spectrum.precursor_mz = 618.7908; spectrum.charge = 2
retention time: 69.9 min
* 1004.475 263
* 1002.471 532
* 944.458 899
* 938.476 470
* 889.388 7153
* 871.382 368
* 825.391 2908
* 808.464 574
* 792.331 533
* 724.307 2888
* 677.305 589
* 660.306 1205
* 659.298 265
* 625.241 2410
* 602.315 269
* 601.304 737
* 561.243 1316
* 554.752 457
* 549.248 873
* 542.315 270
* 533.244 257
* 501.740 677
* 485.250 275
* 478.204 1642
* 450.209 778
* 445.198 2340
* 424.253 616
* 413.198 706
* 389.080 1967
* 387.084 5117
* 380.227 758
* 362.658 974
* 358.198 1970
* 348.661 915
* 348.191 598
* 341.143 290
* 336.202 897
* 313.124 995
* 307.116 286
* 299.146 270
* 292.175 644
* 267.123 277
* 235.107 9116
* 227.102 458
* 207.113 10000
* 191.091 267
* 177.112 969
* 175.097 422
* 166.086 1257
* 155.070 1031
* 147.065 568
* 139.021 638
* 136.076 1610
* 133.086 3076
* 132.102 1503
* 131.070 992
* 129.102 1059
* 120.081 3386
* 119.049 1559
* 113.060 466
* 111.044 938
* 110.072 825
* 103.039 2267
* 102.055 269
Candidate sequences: {"SFIPDQHM(ox)VF": "99%"}
Modifications: oxidation on M8; Calculated monoisotopic mass: 1235.5645 Da; Matched intensity: 55%; Backbone bonds with an ion: 7 of 9; Protein: Autophagy-related protein 9A (ATG9A, Q7Z3C6); Protein positions: 423-432; Protein's organism: Homo sapiens; Measured neutral mass: 1235.567 Da; Residues whose order the peaks leave open: S1-F2, M8-V9
Annotated peaks:
- 110.072: imm(H)
- 120.081: imm(F)
- 166.086: y1+
- 207.113: a2+
- 235.107: b2+
- 341.143: internal PDQ
- 348.191: b3+
- 413.198: b7++
- 445.198: y7++
- 478.204: b8-NH3++
- 485.250: y4-CH4SO+
- 501.740: y8++
- 549.248: y4+
- 625.241: internal PDQHM(ox)
- 677.305: y5+
- 724.307: internal PDQHM(ox)V
- 792.331: y6+
- 825.391: b7+
- 871.382: y7-H2O+
- 889.388: y7+
- 938.476: y8-CH4SO+
- 1002.471: y8+

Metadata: Taxonomy: Homo sapiens. Sample conditions: strain: HCC1937; material: cells; extract: HLA class I bound peptides (immunoprecipitation); method: Q Exactive. Fragmented by HCD.